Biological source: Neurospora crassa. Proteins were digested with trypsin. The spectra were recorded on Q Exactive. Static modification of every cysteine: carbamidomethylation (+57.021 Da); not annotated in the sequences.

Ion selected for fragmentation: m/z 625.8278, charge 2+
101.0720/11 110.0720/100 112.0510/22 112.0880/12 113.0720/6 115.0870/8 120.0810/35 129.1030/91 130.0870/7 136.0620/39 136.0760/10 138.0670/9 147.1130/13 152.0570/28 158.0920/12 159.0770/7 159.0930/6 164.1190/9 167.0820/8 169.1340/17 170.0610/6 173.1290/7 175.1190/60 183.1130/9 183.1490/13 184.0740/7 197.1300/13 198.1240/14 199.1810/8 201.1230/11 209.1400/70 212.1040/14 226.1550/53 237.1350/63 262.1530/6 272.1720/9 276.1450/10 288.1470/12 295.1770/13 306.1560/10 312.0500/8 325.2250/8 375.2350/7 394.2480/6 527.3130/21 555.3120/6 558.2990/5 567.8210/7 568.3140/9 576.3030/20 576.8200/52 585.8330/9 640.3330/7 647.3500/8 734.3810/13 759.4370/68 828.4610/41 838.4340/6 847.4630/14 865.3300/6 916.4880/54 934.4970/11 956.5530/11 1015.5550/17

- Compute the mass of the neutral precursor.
  Mass (neutral) 1249.641 Da, computed as (m/z − 1.00728) × 2.

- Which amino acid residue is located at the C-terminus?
  That is arginine (R).

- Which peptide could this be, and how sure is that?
  VPKS(+79.97)PSSLSLR
Certainty: very high, 99%

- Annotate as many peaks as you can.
  R-17 immonium 112.0880, y(1)-17 158.0920, a(2) 169.1340, y(1) 175.1190, b(2) 197.1300, b(3) 325.2250, y(3) 375.2350, b(4)-98 394.2480, y(10)-98^2 527.3130, y(10)^2 576.3030, y(7) 759.4370, y(8)-98 828.4610, y(9)-98 956.5530

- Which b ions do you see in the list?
  b2 and b3.

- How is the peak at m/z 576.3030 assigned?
  m/z: 576.3030 | Ion: y(10)^2 | Description: the last 10 residues (PKSPSSLSLR), charge 2+

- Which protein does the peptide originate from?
  Uncharacterized protein (NCU01729, V5IN99), residues 601 to 611.

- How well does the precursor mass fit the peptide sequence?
  The error is -1.7 ppm, given a calculated m/z of 625.8289.